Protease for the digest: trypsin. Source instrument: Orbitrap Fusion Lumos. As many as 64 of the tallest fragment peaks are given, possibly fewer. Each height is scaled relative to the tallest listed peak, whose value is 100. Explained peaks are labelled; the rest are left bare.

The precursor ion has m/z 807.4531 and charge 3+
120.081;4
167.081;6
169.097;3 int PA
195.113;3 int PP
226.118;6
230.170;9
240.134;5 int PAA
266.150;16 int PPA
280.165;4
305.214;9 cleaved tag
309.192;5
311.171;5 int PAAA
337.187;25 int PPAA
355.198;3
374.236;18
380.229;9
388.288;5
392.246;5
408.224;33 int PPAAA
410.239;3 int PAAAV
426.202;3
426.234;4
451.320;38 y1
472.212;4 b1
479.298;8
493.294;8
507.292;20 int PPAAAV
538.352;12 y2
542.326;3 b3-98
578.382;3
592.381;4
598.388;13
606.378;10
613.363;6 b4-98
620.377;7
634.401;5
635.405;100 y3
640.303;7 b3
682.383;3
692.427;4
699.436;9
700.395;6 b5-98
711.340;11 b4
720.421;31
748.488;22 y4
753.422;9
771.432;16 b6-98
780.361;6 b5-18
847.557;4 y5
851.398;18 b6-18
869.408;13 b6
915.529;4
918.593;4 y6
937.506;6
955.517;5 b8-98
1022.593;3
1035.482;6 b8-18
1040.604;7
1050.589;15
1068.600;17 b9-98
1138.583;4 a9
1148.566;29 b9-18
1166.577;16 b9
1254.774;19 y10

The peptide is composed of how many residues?
It contains 19 residues.

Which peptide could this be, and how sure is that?
- (+304.21)-S(+79.97)PAASAPSLPPAAAVLPSK(+304.21), probability 0.99

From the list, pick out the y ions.
y1, y2, y3, y4, y5, y6 and y10.

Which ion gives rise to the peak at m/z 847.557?
Assignment for m/z 847.557: y5, i.e. the last 5 residues (VLPSK), charge 1+.